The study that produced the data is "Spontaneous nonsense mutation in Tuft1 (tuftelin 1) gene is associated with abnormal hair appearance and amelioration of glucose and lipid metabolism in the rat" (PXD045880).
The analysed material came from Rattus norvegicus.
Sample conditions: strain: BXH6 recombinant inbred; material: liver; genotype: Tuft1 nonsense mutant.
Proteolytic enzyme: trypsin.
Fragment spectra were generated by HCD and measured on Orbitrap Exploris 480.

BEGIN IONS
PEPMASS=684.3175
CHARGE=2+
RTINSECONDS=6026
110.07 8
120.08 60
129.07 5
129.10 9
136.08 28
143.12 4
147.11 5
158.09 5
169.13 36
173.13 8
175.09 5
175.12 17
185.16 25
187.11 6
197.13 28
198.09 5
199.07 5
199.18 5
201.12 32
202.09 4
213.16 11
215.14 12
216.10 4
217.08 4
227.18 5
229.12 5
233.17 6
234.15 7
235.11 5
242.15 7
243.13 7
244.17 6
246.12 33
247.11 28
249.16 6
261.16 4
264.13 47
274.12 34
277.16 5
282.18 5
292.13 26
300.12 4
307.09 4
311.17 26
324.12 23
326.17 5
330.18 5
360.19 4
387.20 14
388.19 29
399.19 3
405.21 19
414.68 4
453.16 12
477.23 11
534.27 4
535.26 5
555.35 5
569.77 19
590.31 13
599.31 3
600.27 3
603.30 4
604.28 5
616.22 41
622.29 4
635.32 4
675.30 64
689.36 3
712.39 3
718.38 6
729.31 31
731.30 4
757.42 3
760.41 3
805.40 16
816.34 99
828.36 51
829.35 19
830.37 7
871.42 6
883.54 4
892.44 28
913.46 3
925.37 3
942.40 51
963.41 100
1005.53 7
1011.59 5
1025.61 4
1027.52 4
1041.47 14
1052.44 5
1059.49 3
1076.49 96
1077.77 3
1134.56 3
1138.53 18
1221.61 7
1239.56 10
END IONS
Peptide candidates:
#1 QYLFSLYEC[Methylthio]R [90%]
Modifications: methylthio (MMTS) blocking on C9
Precursor mass error: +11.3 ppm
Explained intensity: 55%
Backbone bonds with an ion: 9 of 9
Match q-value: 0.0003
Neutral mass: 1366.620 Da
Peak identities: 175.12 y1, 324.12 y2, 453.16 y3, 616.22 y4, 729.31 y5, 816.34 y6, 963.41 y7, 1076.49 y8, 1239.56 y9, 292.13 b2, 405.21 b3, 158.09 y1-NH3, 307.09 y2-NH3, 274.12 b2-H2O, 387.20 b3-H2O, 388.19 b3-NH3, 534.27 b4-H2O, 535.26 b4-NH3, 264.13 a2, 675.30 parent-H2O++, 173.13 int(SL-CO), 201.12 int(SL), 233.17 int(LF-CO), 235.11 int(FS), 249.16 int(YL-CO), 261.16 int(LF), 277.16 int(YL), 120.08 imm. F, 136.08 imm. Y